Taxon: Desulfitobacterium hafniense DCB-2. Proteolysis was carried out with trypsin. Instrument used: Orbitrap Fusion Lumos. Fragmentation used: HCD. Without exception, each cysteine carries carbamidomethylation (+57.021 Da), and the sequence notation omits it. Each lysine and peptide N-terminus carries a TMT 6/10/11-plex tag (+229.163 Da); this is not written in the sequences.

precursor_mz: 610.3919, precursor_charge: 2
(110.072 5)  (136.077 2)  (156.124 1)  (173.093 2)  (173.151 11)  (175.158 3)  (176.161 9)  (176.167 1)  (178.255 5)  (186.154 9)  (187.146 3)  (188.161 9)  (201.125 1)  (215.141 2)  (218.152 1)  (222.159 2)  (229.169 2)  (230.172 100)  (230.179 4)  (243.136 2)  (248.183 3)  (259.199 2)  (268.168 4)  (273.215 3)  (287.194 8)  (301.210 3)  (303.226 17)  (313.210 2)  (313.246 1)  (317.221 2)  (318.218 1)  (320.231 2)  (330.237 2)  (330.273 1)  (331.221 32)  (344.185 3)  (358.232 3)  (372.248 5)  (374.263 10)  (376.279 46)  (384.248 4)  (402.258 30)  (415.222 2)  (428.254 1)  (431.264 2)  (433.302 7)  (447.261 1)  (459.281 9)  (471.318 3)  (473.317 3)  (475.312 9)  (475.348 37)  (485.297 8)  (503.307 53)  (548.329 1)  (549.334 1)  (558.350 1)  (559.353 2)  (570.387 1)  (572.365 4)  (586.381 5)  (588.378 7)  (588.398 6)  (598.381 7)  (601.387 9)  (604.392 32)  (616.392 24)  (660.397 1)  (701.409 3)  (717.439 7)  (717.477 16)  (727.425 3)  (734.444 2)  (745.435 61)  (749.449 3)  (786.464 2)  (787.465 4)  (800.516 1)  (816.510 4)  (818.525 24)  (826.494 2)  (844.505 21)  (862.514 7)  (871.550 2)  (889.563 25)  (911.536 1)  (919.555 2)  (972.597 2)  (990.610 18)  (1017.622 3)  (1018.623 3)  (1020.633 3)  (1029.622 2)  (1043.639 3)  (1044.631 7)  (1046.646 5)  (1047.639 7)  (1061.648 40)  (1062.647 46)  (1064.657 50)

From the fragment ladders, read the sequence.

Precursor m/z 610.3919, charge 2+, neutral mass 1218.769 Da.

y series from the C-terminal end, starting value H2O + H+ (19.018):
y1 376.279: +357.261 = K(+229.16)
y2 475.348: +99.069 = V
y3 604.392: +129.044 = E
y4 717.477: +113.085 = L/I
y5 818.525: +101.048 = T
y6 889.563: +71.038 = A
Remaining mass between the last y ion and MH+: 330.21 = T with the terminal +229.16

Stepping through the b ions from the N-terminus, beginning from a proton (1.007):
b1 331.221: +330.214 = T with the terminal +229.16
b2 402.258: +71.037 = A
b3 503.307: +101.049 = T
b4 616.392: +113.085 = L/I
b5 745.435: +129.043 = E
b6 844.505: +99.070 = V
Spacing between the final b ion and MH+ minus water: 357.26 = K(+229.16)

The assignment is TATIEVK, and calculation gives its mass as 1218.759 Da. The mass differences alone cannot distinguish L from I.

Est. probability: 0.99
Interpreted peaks:
* 230.172 = intact tag
* 745.435 = b5
* 503.307 = b3
* 376.279 = y1
* 475.348 = y2
* 331.221 = b1
* 604.392 = y3
* 402.258 = b2
* 889.563 = y6
* 616.392 = b4
* 818.525 = y5
* 844.505 = b6
* 303.226 = a1
* 717.477 = y4
* 374.263 = a2
* 601.387 = parent-H2O++
* 475.312 = a3
* 485.297 = b3-H2O
* 598.381 = b4-H2O
* 717.439 = a5
* 588.398 = a4
* 586.381 = y3-H2O
* 816.510 = a6
* 384.248 = b2-H2O
* 187.146 = int(TI-CO)
* 727.425 = b5-H2O
* 344.185 = int(TIE)
* 415.222 = int(ATIE)
* 215.141 = int(TI)
* 826.494 = b6-H2O
* 871.550 = y6-H2O
* 173.093 = int(AT)
* 243.136 = int(IE)
* 800.516 = y5-H2O